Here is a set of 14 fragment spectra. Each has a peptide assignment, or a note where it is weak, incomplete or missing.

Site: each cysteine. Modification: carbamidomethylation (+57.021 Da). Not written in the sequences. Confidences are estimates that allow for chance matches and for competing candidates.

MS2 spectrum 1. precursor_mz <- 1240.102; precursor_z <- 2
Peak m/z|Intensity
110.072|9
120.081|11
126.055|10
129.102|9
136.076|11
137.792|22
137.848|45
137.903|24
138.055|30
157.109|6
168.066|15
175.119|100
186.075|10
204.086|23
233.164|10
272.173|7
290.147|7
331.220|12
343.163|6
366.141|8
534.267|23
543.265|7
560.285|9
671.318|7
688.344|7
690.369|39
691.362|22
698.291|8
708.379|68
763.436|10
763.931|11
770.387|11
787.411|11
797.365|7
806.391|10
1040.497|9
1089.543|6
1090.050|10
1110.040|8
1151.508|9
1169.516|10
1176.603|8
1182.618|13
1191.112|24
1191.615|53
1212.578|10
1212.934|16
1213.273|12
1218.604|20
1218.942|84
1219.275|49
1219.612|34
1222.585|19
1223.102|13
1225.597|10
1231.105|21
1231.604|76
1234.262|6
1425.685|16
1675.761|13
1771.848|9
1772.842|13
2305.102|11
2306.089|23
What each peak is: 175.119 (y(1) +R), 290.147 (y(2) +D), 708.379 (y(5) +YRV), 1110.040 (y(19)^2), 560.285 (b(5)), 688.344 (b(6) +Q), 787.411 (b(7) +V), 1222.585 (b(11)), 1771.848 (b(16)), 2305.102 (b(20)), 157.109 (y(1)-18), 690.369 (y(5)-18), 691.362 (y(5)-17), 806.391 (y(6)-17), 1040.497 (y(8)-17), 1425.685 (y(12)-17), 1675.761 (y(14)-17), 543.265 (b(5)-17), 671.318 (b(6)-17), 770.387 (b(7)-17), 233.164 (a(2)), 1231.105 (prec-18^2), 1231.604 (prec-17^2), 534.267 (DYRV internal), 120.081 (Imm-F), 136.076 (Imm-Y), 1772.842 (b(16) M+1), 2306.089 (b(20) M+1)
What it could be: {"FLGNQQVSYGQSLSFDYRVDR": "90%"}
Protein: Laminin subunit gamma-2 (LAMC2, Q13753)

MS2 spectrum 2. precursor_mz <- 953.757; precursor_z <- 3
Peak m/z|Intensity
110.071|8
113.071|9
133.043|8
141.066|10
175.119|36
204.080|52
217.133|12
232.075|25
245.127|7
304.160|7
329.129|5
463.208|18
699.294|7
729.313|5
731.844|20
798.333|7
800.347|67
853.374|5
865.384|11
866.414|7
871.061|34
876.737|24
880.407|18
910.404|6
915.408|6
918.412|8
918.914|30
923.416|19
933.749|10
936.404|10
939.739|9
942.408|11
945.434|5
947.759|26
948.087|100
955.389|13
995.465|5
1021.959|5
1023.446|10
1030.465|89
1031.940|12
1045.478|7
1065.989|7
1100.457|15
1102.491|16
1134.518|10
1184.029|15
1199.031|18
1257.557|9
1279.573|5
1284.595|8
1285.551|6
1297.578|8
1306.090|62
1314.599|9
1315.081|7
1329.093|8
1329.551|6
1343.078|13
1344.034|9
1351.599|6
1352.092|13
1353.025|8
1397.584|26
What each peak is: 175.119 (y(1) +R), 463.208 (y(3) +CQ), 729.313 (y(5) +HE), 800.347 (y(6) +A), 1100.457 (y(9) +GQD), 1397.584 (y(12) +PAE), 699.294 (y(12)^2), 918.914 (y(15)^2 +PWR), 1314.599 (y(21)^2), 876.737 (y(21)^3), 232.075 (b(2) +CA), 329.129 (b(3) +P), 1023.446 (b(8)), 731.844 (b(11)^2 +PWR), 880.407 (b(14)^2 +PAE), 1030.465 (b(17)^2 +GQD), 1065.989 (b(18)^2 +A), 1134.518 (b(19)^2 +H), 1199.031 (b(20)^2 +E), 1343.078 (b(22)^2 +CQ), 910.404 (y(15)-17^2), 1045.478 (y(17)-17^2), 1184.029 (y(19)-17^2), 1257.557 (y(20)-17^2), 1306.090 (y(21)-17^2), 1102.491 (b(9)-18), 1021.959 (b(17)-17^2), 133.043 (a(1)), 204.080 (a(2)), 947.759 (prec-18^3), 948.087 (prec-17^3), 217.133 (PF-28 internal), 245.127 (PF internal), 110.071 (Imm-H)
What it could be: {"CAPFYNNRPWRPAEGQDAHECQR": "90%"}
Protein: Laminin subunit beta-3 (LAMB3, Q13751)

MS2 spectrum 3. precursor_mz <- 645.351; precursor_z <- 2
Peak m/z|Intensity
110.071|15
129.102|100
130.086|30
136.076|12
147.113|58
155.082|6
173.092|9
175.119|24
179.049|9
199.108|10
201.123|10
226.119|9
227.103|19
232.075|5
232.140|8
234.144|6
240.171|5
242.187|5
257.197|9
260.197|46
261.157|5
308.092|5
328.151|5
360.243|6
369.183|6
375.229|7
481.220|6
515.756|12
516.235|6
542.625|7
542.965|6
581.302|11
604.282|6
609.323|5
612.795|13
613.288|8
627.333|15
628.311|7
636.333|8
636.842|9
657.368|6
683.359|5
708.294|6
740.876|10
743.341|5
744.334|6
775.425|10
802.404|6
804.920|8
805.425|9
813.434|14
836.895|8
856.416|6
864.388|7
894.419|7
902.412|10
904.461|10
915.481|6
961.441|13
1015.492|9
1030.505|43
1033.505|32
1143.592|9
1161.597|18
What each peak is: 147.113 (y(1) +K), 260.197 (y(2) +I), 375.229 (y(3) +D), 775.425 (y(7)), 904.461 (y(8) +E), 1033.505 (y(9) +E), 1161.597 (y(10) +K), 581.302 (y(10)^2), 257.197 (b(2) +KK), 802.404 (b(7)), 915.481 (b(8) +L), 1030.505 (b(9) +D), 515.756 (b(9)^2), 1143.592 (b(10) +I), 129.102 (y(1)-18), 130.086 (y(1)-17), 242.187 (y(2)-18), 1015.492 (y(9)-18), 240.171 (b(2)-17), 636.842 (prec-17^2)
What it could be: {"KKEESEALDIK": "99%"}
Protein: Tensin-4 (TNS4, Q8IZW8)

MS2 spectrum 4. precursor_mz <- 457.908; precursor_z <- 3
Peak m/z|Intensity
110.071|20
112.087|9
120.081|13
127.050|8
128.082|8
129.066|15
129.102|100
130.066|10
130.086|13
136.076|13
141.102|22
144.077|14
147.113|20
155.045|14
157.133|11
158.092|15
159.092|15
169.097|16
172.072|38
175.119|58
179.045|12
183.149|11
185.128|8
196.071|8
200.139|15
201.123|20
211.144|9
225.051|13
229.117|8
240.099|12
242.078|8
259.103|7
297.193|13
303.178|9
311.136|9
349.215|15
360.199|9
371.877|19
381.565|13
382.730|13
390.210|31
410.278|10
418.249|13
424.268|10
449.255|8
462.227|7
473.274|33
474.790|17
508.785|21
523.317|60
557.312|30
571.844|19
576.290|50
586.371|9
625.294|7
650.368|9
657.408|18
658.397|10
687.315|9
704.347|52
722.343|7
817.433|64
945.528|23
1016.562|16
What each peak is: 175.119 (y(1) +R), 303.178 (y(2) +Q), 390.210 (y(3) +S), 576.290 (y(4) +W), 704.347 (y(5) +Q), 817.433 (y(6) +L), 945.528 (y(7) +K), 1016.562 (y(8) +A), 508.785 (y(8)^2), 557.312 (y(9)^2 +P), 371.877 (y(9)^3), 172.072 (b(2) +NG), 259.103 (b(3) +S), 158.092 (y(1)-17), 687.315 (y(5)-17), 155.045 (b(2)-17), 242.078 (b(3)-17), 650.368 (b(7)-18), 144.077 (a(2)), 141.102 (PA-28 internal), 169.097 (PA internal), 200.139 (AK internal), 297.193 (PAK internal), 410.278 (PAKL internal), 112.087 (Imm-R-17), 159.092 (Imm-W)
What it could be: {"NGSPAKLQWSQR": "99%"}
Protein: Laminin subunit gamma-2 (LAMC2, Q13753)

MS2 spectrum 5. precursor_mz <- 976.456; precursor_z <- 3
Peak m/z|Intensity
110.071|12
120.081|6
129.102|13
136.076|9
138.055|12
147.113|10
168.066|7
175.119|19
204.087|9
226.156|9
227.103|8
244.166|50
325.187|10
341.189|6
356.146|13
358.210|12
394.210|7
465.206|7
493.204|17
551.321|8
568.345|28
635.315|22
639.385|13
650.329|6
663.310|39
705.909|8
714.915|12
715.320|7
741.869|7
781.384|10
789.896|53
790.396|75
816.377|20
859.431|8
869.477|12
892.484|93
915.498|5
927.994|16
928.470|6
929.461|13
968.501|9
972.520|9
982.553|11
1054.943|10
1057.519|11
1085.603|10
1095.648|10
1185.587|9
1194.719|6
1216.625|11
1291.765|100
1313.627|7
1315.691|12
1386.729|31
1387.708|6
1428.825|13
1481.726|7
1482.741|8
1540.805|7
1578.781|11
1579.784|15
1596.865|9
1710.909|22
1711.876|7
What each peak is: 175.119 (y(1) +R), 816.377 (y(7)), 929.461 (y(8) +I), 1057.519 (y(9) +Q), 1185.587 (y(10) +Q), 1313.627 (y(11) +Q), 1481.726 (y(13) +PA), 1578.781 (y(14) +P), 789.896 (y(14)^2), 781.384 (y(14)-17^2), 110.071 (Imm-H), 120.081 (Imm-F), 790.396 (y(14)^2 M+1), 1482.741 (y(13) M+1), 1579.784 (y(14) M+1)
What it could be: {"SGASGPENFQVGSMPPAQQQITSGQMHR": "90%"}
Protein: Talin-1 (TLN1, Q9Y490)

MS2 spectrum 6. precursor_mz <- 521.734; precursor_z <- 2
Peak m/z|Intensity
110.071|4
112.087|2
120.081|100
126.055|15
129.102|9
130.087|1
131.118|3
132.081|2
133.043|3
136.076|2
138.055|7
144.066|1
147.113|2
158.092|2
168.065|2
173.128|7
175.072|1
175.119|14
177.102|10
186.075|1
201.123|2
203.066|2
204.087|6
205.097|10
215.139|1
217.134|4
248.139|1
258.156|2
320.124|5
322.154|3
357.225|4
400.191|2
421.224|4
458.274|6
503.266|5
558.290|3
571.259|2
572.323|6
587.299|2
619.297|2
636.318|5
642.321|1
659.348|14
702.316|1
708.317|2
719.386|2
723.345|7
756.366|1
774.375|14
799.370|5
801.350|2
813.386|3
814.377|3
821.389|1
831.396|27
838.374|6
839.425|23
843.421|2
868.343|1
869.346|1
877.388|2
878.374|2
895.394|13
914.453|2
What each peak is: 175.119 (y(1) +R), 322.154 (y(2) +M(ox)), 421.224 (y(3) +V), 636.318 (y(5) +NT), 723.345 (y(6) +S), 838.374 (y(7) +D), 895.394 (y(8) +G), 205.097 (b(2) +FG), 320.124 (b(3) +D), 868.343 (b(8)), 158.092 (y(1)-17), 258.156 (y(2)-64), 357.225 (y(3)-64), 458.274 (y(4)-64), 659.348 (y(6)-64), 774.375 (y(7)-64), 831.396 (y(8)-64), 877.388 (y(8)-18), 878.374 (y(8)-17), 177.102 (a(2)), 173.128 (TV-28 internal), 175.072 (DS-28 internal), 201.123 (TV internal), 203.066 (DS internal), 112.087 (Imm-R-17), 120.081 (Imm-F), 869.346 (b(8) M+1)
What it could be: {"FGDSNTVM(ox)R": "99%"}
Protein: Desmoplakin (DSP, P15924)

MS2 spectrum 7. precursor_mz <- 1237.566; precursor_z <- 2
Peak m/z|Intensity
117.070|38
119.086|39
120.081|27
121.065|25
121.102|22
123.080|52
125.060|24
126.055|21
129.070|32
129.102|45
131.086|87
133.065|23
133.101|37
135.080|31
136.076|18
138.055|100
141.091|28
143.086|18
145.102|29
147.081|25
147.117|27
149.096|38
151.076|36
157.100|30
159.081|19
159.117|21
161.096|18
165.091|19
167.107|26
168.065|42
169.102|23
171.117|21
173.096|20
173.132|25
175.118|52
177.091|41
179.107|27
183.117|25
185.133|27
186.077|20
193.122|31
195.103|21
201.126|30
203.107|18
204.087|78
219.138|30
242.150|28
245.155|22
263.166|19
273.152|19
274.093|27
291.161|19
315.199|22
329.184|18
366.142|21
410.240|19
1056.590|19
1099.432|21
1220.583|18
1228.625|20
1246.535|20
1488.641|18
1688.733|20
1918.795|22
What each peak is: 175.118 (y(1) +R), 1099.432 (y(9)), 1488.641 (y(12) +ELF), 1918.795 (y(16)), 242.150 (b(2) +IQ), 329.184 (b(3) +S), 1228.625 (b(11)), 410.240 (b(4)-18), 120.081 (Imm-F)
What it could be: {"IQSVKTEAEELFGETMEMMDR": "90%"}
Protein: Laminin subunit beta-3 (LAMB3, Q13751)

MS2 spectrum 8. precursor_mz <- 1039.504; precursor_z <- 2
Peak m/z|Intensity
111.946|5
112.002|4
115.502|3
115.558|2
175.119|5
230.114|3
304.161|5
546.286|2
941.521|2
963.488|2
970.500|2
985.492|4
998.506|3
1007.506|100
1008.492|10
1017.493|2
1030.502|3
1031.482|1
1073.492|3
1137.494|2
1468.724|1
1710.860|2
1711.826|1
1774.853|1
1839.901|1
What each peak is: 175.119 (y(1) +R), 304.161 (y(2) +E), 546.286 (y(4) +LE), 1137.494 (y(9)), 230.114 (b(2) +TQ), 941.521 (b(8)), 1774.853 (b(15)), 1073.492 (y(9)-64), 1468.724 (b(13)-64), 1710.860 (b(15)-64), 1839.901 (b(16)-64), 1007.506 (prec-64^2), 1030.502 (prec-18^2)
What it could be: {"TQINSQLRPM(ox)MSELEER": "45%", "TQINSQLRPMM(ox)SELEER": "45%"}
Localization is not certain.
Protein: Laminin subunit gamma-2 (LAMC2, Q13753)

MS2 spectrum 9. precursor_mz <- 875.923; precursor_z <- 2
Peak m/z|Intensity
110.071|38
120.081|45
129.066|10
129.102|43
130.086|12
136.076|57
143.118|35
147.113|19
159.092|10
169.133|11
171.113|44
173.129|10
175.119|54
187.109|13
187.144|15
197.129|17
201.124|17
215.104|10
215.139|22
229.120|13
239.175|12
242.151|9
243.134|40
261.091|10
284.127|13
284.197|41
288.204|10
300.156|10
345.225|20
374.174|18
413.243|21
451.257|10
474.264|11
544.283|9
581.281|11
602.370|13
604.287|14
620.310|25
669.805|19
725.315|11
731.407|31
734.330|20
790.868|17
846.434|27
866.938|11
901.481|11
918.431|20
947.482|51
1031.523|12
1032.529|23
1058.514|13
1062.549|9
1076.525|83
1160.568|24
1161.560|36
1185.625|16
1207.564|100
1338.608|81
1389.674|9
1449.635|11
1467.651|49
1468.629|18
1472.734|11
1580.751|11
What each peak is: 175.119 (y(1) +R), 288.204 (y(2) +L), 345.225 (y(3) +G), 474.264 (y(4) +E), 602.370 (y(5) +K), 731.407 (y(6) +E), 846.434 (y(7) +D), 947.482 (y(8) +T), 1076.525 (y(9) +E), 1207.564 (y(10) +M), 604.287 (y(10)^2), 1338.608 (y(11) +M), 669.805 (y(11)^2), 1467.651 (y(12) +E), 734.330 (y(12)^2), 790.868 (y(13)^2 +L), 171.113 (b(2) +GL), 284.197 (b(3) +L), 413.243 (b(4) +E), 544.283 (b(5) +M), 1058.514 (y(9)-18), 1449.635 (y(12)-18), 143.118 (a(2)), 215.139 (LE-28 internal), 243.134 (LE internal), 261.091 (EM internal), 300.156 (EGL internal), 374.174 (LEM internal)
What it could be: {"GLLEMMETDEKEGLR": "99%"}
Protein: Liprin-beta-1 (PPFIBP1, Q86W92)

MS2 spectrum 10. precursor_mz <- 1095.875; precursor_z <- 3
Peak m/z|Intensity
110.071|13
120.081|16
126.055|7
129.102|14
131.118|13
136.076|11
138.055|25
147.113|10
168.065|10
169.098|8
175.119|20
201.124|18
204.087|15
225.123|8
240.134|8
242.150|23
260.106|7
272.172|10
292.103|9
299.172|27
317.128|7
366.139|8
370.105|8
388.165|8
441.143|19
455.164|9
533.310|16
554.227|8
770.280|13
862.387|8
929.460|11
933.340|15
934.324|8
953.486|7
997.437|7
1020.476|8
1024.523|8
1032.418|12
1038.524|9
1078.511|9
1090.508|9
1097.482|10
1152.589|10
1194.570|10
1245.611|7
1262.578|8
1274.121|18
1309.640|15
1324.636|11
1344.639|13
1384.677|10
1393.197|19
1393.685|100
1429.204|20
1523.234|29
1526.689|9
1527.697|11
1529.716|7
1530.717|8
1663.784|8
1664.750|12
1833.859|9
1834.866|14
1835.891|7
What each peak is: 175.119 (y(1) +R), 1324.636 (y(10)), 1526.689 (y(12) +SD), 1833.859 (y(15) +GLH), 1393.197 (y(25)^2), 242.150 (b(2) +LQ), 299.172 (b(3) +G), 1384.677 (y(25)-17^2), 225.123 (b(2)-17), 240.134 (APA internal), 260.106 (GMA internal), 317.128 (QGM internal), 388.165 (QGMA internal), 110.071 (Imm-H), 120.081 (Imm-F), 1527.697 (y(12) M+1), 1834.866 (y(15) M+1)
What it could be: {"LQGMAPAAGADLDKIGLHSDSQEELWMFVR": "90%"}
Protein: Collagen alpha-1(XVII) chain (COL17A1, Q9UMD9)

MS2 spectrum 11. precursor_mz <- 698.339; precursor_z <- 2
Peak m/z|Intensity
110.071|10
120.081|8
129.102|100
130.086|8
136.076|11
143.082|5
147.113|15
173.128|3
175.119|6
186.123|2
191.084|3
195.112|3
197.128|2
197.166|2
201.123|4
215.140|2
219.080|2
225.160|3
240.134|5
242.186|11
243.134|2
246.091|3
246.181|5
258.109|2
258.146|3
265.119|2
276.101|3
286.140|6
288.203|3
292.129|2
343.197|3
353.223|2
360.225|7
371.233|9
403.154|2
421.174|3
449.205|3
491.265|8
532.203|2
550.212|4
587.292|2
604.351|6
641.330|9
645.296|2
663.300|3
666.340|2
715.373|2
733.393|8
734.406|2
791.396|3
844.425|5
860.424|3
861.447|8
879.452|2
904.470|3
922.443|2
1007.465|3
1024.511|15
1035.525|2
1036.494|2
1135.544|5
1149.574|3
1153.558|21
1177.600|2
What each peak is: 147.113 (y(1) +K), 666.340 (y(5)), 860.424 (y(7) +GH), 1177.600 (y(10) +GFI), 219.080 (b(2) +SM), 276.101 (b(3) +G), 129.102 (y(1)-18), 130.086 (y(1)-17), 258.146 (y(2)-17), 191.084 (a(2)), 110.071 (Imm-H), 120.081 (Imm-F), 136.076 (Imm-Y)
What it could be: {"SMGFIGHYLDQK": "90%"}
Protein: ATP-citrate synthase (ACLY, P53396)

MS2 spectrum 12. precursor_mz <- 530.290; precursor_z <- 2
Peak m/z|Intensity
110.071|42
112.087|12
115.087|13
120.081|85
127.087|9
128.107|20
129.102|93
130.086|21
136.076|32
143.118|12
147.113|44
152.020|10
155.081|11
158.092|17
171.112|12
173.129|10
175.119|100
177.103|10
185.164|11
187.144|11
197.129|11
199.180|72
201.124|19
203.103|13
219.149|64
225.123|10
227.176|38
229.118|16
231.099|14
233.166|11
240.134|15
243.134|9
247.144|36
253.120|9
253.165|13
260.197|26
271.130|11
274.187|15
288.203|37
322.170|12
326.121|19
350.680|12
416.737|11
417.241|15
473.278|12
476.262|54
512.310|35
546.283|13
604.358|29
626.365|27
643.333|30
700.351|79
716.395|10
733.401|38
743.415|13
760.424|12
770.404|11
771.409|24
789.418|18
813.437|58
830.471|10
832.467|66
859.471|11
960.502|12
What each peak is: 175.119 (y(1) +R), 546.283 (y(4) +YAH), 643.333 (y(5) +P), 322.170 (y(5)^2), 700.351 (y(6) +G), 350.680 (y(6)^2), 813.437 (y(7) +L), 960.502 (y(8) +F), 247.144 (b(2) +VF), 158.092 (y(1)-17), 219.149 (a(2)), 110.071 (Imm-H), 112.087 (Imm-R-17), 120.081 (Imm-F), 136.076 (Imm-Y)
What it could be: {"VFLGPYAHR": "99%"}
Protein: Semaphorin-3A (SEMA3A, Q14563)

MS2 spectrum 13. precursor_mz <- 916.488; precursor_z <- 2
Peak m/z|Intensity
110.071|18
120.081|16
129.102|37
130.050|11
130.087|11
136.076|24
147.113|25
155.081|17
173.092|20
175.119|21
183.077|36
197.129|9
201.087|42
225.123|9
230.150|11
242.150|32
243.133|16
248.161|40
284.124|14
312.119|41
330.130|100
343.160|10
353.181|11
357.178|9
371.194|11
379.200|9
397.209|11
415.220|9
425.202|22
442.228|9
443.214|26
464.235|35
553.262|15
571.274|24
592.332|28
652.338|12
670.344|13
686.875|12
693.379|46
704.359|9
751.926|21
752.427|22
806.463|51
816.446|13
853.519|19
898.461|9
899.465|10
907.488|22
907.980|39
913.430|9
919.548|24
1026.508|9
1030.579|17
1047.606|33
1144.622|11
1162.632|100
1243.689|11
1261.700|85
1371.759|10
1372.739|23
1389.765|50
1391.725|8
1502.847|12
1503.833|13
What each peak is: 147.113 (y(1) +K), 248.161 (y(2) +T), 464.235 (y(4) +SE), 592.332 (y(5) +K), 693.379 (y(6) +T), 806.463 (y(7) +L), 919.548 (y(8) +I), 1047.606 (y(9) +Q), 1162.632 (y(10) +D), 1261.700 (y(11) +V), 1389.765 (y(12) +Q), 1502.847 (y(13) +L), 751.926 (y(13)^2), 816.446 (y(14)^2 +E), 201.087 (b(2) +EA), 330.130 (b(3) +E), 443.214 (b(4) +L), 571.274 (b(5) +Q), 670.344 (b(6) +V), 913.430 (b(8) +DQ), 1026.508 (b(9) +I), 129.102 (y(1)-18), 130.087 (y(1)-17), 230.150 (y(2)-18), 1030.579 (y(9)-17), 1144.622 (y(10)-18), 1243.689 (y(11)-18), 1371.759 (y(12)-18), 1372.739 (y(12)-17), 686.875 (y(12)-17^2), 183.077 (b(2)-18), 312.119 (b(3)-18), 425.202 (b(4)-18), 553.262 (b(5)-18), 173.092 (a(2)), 415.220 (a(4)), 907.488 (prec-18^2), 907.980 (prec-17^2), 225.123 (EL-18 internal), 242.150 (LQ internal), 243.133 (EL internal), 343.160 (QVD internal), 353.181 (ELQ-18 internal), 357.178 (DQI internal), 371.194 (ELQ internal), 442.228 (AELQ internal), 752.427 (y(13)^2 M+1)
What it could be: {"EAELQVDQILTKSETK": "99%"}
Protein: Laminin subunit alpha-3 (LAMA3, Q16787)

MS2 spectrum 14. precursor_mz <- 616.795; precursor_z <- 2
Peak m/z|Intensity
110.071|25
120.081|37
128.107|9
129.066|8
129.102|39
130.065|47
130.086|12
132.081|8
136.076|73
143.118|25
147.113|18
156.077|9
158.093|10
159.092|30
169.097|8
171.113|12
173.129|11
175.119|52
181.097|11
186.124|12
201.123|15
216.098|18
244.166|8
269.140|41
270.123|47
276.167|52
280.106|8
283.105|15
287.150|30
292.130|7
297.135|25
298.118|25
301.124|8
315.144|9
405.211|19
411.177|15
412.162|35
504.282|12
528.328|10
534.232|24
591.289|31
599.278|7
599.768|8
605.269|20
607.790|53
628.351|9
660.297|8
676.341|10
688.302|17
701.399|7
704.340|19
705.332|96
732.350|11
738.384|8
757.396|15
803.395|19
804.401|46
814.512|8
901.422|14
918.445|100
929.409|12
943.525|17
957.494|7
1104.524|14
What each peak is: 175.119 (y(1) +R), 276.167 (y(2) +T), 405.211 (y(3) +E), 591.289 (y(4) +W), 705.332 (y(5) +N), 804.401 (y(6) +V), 918.445 (y(7) +N), 1104.524 (y(8) +W), 315.144 (b(2) +QW), 158.093 (y(1)-17), 688.302 (y(5)-17), 901.422 (y(7)-17), 297.135 (b(2)-18), 298.118 (b(2)-17), 411.177 (b(3)-18), 412.162 (b(3)-17), 287.150 (a(2)), 607.790 (prec-18^2), 159.092 (Imm-W)
What it could be: {"QWNVNWETR": "99%"}
Protein: Fermitin family homolog 1 (FERMT1, Q9BQL6)

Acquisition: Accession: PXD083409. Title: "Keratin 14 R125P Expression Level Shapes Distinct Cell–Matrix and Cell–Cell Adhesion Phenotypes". The biological source of the sample is Homo sapiens. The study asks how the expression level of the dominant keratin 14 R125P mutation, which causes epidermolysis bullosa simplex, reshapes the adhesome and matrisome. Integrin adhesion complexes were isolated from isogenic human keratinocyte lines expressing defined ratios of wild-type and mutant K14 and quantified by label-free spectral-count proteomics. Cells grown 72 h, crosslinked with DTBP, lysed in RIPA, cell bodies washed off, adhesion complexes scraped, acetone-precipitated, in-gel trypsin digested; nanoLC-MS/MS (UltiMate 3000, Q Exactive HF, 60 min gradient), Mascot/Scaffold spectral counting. Experimental condition: material: integrin adhesion complexes from keratinocytes; time: 72 h culture; extract: DTBP-crosslinked integrin adhesion complex isolation, in-gel trypsin digestion. Proteolysis was carried out with trypsin. Data acquired on Q Exactive HF.